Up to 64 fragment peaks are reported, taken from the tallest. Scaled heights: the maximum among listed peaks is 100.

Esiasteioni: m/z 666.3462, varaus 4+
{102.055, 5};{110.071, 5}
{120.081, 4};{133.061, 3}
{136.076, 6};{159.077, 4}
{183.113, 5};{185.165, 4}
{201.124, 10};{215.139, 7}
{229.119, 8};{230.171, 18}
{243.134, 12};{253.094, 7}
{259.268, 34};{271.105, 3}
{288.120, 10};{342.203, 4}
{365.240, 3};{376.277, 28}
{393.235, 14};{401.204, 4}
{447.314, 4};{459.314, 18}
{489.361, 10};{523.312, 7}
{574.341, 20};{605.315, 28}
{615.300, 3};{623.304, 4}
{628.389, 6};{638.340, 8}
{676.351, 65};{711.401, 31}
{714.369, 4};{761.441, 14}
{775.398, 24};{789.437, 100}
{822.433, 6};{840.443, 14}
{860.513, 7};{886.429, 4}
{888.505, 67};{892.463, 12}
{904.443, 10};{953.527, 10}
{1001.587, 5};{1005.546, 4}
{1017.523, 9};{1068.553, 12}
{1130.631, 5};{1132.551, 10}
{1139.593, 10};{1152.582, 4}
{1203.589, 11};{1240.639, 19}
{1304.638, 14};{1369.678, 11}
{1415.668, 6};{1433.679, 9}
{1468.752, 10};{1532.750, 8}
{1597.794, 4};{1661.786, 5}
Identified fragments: 376.277 y1 | 523.312 y2 | 638.340 y3 | 775.398 y4 | 904.443 y5 | 1017.523 y6 | 1132.551 y7 | 1203.589 y8 | 1304.638 y9 | 1433.679 y10 | 1532.750 y11 | 1661.786 y12 | 393.235 b1 | 605.315 b3 | 676.351 b4 | 789.437 b5 | 888.505 b6 | 1001.587 b7 | 1130.631 b8 | 459.314 y2-CH4SO | 574.341 y3-CH4SO | 711.401 y4-CH4SO | 840.443 y5-CH4SO | 886.429 y5-H2O | 953.527 y6-CH4SO | 1068.553 y7-CH4SO | 1139.593 y8-CH4SO | 1240.639 y9-CH4SO | 1369.678 y10-CH4SO | 1415.668 y10-H2O | 1468.752 y11-CH4SO | 1597.794 y12-CH4SO | 365.240 a1 | 761.441 a5 | 860.513 a6 | 201.124 int(EV-CO) | 215.139 int(IE-CO) | 229.119 int(EV) | 243.134 int(IE) | 253.094 int(HD) | 288.120 int(TAD) | 342.203 int(VIE) | 401.204 int(VETA) | 102.055 immonium E | 110.071 immonium H | 136.076 immonium Y | 230.171 whole tag
Top candidate: [+229.1629]-YPDALVIEVETADLEHDM[+15.9949]K[+229.1629]
Estimated confidence: confident, 99%
Runners-up: n/a
PTMs: a TMT 6/10/11-plex tag on the N-terminus, oxidation on M18 and a TMT 6/10/11-plex tag on K19; Molecular formula: C112[13C]8H190N24[15N]2O39S; Calculated monoisotopic mass: 2661.3613 Da; Mass error: -2.1 ppm; Matched intensity: 86%; Protein: Regulator of sigma-W protease RasP (rasP, O31754); Residues: 106-124; Taxon: Bacillus subtilis; Measured neutral mass: 2661.356 Da; Stretches of unproven order: P2-D3

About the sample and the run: Biological source: Bacillus subtilis PY79. Recorded for this sample: strain: PY79; material: mature spores; extract: high pH reversed-phase peptide fraction; fraction: 1. The peptides come from proteins digested with trypsin. The experiment used Orbitrap Fusion as its mass spectrometer.